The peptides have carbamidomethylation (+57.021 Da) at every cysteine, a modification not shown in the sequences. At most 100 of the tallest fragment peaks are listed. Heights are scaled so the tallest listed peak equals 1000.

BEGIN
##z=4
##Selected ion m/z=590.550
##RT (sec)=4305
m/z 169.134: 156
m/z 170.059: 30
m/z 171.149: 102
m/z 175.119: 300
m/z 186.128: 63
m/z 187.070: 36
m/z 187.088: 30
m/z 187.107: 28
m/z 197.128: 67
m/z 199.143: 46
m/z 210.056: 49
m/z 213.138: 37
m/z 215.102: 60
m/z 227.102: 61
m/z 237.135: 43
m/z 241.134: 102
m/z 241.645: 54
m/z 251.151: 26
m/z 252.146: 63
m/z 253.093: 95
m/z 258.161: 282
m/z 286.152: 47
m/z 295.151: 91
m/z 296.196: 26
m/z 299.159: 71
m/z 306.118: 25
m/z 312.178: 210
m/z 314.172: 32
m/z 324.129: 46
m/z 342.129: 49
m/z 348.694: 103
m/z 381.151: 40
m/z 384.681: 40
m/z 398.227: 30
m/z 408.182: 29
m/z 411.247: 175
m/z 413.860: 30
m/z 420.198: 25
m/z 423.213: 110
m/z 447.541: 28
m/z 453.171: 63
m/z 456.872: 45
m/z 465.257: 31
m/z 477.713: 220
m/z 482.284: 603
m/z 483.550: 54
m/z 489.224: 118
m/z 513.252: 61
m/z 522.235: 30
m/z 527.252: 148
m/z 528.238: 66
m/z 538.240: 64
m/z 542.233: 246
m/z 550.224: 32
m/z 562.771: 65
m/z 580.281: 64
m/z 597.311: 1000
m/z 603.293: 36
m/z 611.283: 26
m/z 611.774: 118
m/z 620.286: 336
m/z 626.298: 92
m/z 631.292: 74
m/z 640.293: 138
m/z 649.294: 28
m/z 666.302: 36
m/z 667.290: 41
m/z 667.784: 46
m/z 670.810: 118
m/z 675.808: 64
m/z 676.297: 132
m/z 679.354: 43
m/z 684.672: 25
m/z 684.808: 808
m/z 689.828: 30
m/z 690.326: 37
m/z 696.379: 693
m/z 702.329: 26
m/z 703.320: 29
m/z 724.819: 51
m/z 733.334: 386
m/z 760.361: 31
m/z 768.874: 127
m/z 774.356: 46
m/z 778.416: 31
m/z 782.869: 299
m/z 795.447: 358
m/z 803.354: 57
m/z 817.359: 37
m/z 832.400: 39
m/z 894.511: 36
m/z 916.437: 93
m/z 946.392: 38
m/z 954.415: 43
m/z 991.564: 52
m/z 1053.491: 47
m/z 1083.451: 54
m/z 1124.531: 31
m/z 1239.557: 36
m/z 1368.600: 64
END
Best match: WVHDQHLHADEPVVVDAVHR [confident]
Modifications: none | Molecular formula: C105H155N33O30 | Monoisotopic mass: 2358.1618 Da | Backbone bonds with an ion: 18 of 19 | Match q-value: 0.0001 | Source protein: NADH dehydrogenase [ubiquinone] 1 beta subcomplex subunit 6 (ndub-6, Q23597) | Residues: 68-87 | Observed mass: 2358.171 Da | Residues whose order the peaks leave open: W1-V2
What each peak is: 169.134 [internal PV-CO] | 171.149 [internal VV-CO] | 175.119 [y1] | 187.070 [internal AD] | 187.107 [internal VD-CO] | 197.128 [internal PV] | 199.143 [internal VV] | 215.102 [internal VD] | 227.102 [internal EP] | 237.135 [internal VH] | 241.645 [y4 2+] | 251.151 [internal HL] | 253.093 [internal HD] | 258.161 [a2] | 286.152 [b2] | 295.151 [y2-NH3] | 296.196 [internal PVV] | 299.159 [y5 2+] | 312.178 [y2] | 314.172 [internal VVD] | 324.129 [internal HAD] | 342.129 [internal DEP] | 348.694 [y6 2+] | 381.151 [internal HDQ] | 398.227 [y7 2+] | 411.247 [y3] | 413.860 [b10 3+] | 423.213 [b3] | 453.171 [internal HADE] | 456.872 [b11 3+] | 465.257 [y4-NH3] | 482.284 [y4] | 489.224 [b12 3+] | 527.252 [b8 2+] | 538.240 [b4] | 562.771 [b9 2+] | 580.281 [y5-NH3] | 597.311 [y5] | 611.283 [b10-H2O 2+] | 611.774 [b10-NH3 2+] | 620.286 [b10 2+] | 666.302 [b5] | 675.808 [b11-H2O 2+] | 676.297 [b11-NH3 2+] | 679.354 [y6-NH3] | 684.808 [b11 2+] | 696.379 [y6] | 724.819 [b12-NH3 2+] | 733.334 [b12 2+] | 774.356 [b13-NH3 2+] | 778.416 [y7-NH3] | 782.869 [b13 2+] | 795.447 [y7] | 803.354 [b6] | 832.400 [b14 2+] | 894.511 [y8] | 916.437 [b7] | 991.564 [y9] | 1053.491 [b8] | 1124.531 [b9] | 1239.557 [b10] | 1368.600 [b11]

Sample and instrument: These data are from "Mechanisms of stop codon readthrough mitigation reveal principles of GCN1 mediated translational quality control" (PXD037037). The study covers Caenorhabditis elegans and Homo sapiens. The proteins were cleaved with trypsin. Fragmentation by HCD; spectra measured on Q Exactive HF.